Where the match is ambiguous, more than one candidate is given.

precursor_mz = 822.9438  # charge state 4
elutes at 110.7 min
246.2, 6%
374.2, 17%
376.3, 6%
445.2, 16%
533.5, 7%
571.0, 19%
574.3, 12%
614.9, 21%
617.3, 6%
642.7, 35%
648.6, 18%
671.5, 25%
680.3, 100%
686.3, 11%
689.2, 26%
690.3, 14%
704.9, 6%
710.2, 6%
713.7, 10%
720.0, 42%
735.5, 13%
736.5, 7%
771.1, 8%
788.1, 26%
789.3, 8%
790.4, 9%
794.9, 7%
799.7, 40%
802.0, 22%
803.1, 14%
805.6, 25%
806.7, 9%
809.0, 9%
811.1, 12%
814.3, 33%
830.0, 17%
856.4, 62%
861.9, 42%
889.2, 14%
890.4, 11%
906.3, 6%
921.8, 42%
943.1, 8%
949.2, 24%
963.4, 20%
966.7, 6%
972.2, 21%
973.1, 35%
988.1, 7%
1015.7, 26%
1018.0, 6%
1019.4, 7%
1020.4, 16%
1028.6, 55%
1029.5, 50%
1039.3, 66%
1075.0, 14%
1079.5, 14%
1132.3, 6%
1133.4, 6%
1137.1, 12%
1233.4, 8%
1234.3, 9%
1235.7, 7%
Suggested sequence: [TMT6plex]-K[TMT6plex]QDIGDILQQIMTITDQSLDEAQAR (99%)
Precursor error: +0.7 ppm; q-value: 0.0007; Organism: Mus musculus; Neutral mass: 3287.746 Da; Residues whose order the peaks leave open: K1-I7, D16-Q17, S18-L19, A24-R25
Peak identities: 246.2 y2; 374.2 y3; 445.2 y4; 574.3 y5; 689.2 y6; 889.2 y8; 1132.3 y10; 1233.4 y11; 617.3 y11++; 614.9 b7++; 671.5 b8++; 735.5 b9++; 799.7 b10++; 856.4 b11++; 921.8 b12++; 972.2 b13++; 1028.6 b14++; 690.3 y6 isotope

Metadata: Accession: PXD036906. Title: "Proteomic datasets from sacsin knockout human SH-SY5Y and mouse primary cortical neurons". organism=Mus musculus. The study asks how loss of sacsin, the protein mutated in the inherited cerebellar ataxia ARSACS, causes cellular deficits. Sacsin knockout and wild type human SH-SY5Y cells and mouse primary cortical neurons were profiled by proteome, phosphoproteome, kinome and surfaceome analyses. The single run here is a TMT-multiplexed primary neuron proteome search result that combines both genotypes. The sample was digested using trypsin. The peptide ions were fragmented by CID. Fragments were measured at unit resolution, so match them within 0.5 m/z.